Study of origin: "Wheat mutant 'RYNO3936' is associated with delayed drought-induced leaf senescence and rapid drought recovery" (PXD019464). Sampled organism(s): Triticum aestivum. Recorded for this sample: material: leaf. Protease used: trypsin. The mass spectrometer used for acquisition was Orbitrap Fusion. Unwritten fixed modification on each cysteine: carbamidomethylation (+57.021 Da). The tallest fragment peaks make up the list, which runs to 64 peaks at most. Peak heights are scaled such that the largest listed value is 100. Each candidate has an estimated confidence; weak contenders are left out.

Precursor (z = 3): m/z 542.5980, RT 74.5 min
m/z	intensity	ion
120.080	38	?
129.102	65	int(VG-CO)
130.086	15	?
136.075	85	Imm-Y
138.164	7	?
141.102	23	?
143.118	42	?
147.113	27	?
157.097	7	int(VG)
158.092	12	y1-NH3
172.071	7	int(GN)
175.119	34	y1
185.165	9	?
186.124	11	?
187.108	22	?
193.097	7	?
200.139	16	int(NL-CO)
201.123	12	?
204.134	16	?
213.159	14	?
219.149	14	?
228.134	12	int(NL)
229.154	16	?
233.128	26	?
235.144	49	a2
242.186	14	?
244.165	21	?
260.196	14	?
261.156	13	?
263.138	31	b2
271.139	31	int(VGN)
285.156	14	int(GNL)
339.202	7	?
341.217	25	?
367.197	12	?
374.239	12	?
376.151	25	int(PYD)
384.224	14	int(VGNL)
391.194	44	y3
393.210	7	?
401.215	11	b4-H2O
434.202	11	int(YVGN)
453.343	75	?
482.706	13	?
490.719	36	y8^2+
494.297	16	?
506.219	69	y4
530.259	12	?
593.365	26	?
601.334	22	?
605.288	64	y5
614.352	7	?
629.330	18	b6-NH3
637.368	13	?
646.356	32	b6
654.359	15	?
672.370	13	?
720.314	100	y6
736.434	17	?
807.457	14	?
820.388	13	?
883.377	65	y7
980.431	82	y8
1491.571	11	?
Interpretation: VYVGNLPYDVDSER (prob. 99%)
Formula: C72H108N18O25
Monoisotopic mass: 1624.7733 Da
Mass error: -0.7 ppm
Share of listed intensity explained: 57%
Bond coverage: 8 of 13